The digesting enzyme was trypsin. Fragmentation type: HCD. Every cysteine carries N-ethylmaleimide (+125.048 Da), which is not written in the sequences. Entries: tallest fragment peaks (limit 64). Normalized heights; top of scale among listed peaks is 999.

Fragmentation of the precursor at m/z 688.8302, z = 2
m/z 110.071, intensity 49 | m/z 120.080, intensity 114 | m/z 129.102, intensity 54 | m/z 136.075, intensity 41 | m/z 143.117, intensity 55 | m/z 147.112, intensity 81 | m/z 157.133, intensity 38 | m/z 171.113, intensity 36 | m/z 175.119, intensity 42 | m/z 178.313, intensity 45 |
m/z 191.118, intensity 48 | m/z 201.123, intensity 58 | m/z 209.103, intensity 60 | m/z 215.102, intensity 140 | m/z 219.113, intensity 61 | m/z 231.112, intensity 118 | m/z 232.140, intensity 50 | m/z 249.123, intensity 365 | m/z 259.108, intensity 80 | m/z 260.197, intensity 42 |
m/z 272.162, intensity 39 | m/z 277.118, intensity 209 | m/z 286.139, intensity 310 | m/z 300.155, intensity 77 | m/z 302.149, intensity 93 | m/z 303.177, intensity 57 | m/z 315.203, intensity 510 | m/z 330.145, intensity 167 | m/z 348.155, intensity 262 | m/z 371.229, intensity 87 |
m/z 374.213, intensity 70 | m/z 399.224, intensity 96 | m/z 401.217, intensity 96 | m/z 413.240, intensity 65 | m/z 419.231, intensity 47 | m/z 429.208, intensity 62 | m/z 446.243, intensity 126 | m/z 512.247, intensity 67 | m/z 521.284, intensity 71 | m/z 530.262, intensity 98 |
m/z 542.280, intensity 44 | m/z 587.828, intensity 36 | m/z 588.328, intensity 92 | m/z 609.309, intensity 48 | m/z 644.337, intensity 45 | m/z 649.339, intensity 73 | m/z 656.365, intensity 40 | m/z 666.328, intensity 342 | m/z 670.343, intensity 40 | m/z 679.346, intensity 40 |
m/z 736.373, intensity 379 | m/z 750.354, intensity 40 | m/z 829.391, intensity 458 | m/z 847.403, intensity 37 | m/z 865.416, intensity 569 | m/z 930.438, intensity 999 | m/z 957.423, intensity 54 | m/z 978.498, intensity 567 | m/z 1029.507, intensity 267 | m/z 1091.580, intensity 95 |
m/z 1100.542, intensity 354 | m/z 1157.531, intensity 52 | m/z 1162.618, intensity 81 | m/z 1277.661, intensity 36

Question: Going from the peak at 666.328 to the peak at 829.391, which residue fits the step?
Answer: A residue mass of 163.063, that of tyrosine (Y), matches the observed gap of 163.063.

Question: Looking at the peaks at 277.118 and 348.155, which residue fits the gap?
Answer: The spacing comes out at 71.037. That corresponds to alanine (A), residue mass 71.037.

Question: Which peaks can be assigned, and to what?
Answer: 147.112 (y1) | 315.203 (y3) | 446.243 (y4) | 609.309 (y5) | 666.328 (y6) | 829.391 (y7) | 930.438 (y8) | 1029.507 (y9) | 1100.542 (y10) | 277.118 (b2) | 348.155 (b3) | 129.102 (y1-H2O) | 201.123 (y2-NH3) | 259.108 (b2-H2O) | 330.145 (b3-H2O) | 530.262 (b5-H2O) | 249.123 (a2) | 143.117 (AV-CO internal) | 171.113 (AV internal) | 191.118 (FA-CO internal) | 219.113 (FA internal) | 272.162 (AVT internal) | 419.231 (FAVT internal) | 120.080 (imm. F) | 136.075 (imm. Y)

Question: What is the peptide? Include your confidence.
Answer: EFAVTYGYMPAK
Probability: 99%
Further peaks fit a co-eluting peptide: VDALLESQFAAGR (2+), giving 175.119 (y1) | 215.102 (b2) | 232.140 (y2) | 286.139 (b3) | 303.177 (y3) | 374.213 (y4) | 399.224 (b4) | 521.284 (y5) | 649.339 (y6) | 736.373 (y7) | 865.416 (y8) | 978.498 (y9) | 1091.580 (y10) | 1162.618 (y11)